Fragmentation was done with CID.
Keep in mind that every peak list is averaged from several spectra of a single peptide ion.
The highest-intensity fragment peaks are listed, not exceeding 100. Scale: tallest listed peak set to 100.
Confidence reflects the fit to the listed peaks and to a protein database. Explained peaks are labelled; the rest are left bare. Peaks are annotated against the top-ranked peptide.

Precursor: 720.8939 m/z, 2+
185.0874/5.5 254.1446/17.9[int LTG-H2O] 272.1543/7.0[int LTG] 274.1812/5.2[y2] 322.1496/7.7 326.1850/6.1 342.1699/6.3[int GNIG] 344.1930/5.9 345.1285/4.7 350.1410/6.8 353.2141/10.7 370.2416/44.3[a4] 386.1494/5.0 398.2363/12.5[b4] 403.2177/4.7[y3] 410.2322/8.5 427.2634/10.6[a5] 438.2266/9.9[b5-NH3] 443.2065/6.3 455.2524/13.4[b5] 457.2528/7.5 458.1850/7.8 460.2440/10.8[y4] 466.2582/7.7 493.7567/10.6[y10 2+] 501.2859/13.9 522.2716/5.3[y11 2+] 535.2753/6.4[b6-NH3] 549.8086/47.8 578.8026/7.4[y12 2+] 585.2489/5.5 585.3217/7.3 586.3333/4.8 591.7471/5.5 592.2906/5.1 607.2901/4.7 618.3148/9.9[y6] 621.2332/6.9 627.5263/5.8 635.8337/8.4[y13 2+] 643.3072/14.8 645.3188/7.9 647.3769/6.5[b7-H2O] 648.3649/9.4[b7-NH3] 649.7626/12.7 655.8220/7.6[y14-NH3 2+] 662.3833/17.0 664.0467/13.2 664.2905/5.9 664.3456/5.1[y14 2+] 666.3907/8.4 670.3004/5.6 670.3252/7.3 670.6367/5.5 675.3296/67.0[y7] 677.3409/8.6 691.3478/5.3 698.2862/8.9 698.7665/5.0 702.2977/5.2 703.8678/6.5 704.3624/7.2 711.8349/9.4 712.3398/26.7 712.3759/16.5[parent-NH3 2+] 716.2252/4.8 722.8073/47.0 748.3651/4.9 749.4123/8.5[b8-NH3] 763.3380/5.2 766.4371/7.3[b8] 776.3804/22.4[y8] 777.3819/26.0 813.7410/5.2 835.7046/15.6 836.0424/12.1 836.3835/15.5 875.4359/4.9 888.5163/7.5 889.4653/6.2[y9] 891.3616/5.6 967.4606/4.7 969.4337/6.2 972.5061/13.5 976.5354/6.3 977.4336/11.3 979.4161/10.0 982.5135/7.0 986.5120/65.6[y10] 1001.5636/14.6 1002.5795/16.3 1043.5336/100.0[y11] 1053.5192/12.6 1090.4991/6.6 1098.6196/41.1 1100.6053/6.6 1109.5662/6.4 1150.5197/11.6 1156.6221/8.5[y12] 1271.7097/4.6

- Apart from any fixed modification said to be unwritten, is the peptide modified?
  No, none.

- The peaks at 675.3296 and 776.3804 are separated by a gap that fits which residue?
  Between the peaks lies a gap of 101.0508, matching threonine (T), for which the residue mass is 101.0477.

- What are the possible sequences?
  {"LGNIGPLTGSAGEVR": 0.99}

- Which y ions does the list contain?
  y2, y3, y4, y6, y7, y8, y9, y10, y11, y12, y13 and y14.

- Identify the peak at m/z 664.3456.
  The annotation at m/z 664.3456 is y14 2+, which stands for the last 14 residues (GNIGPLTGSAGEVR), charge 2+.

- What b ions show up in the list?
  b4, b5 and b8.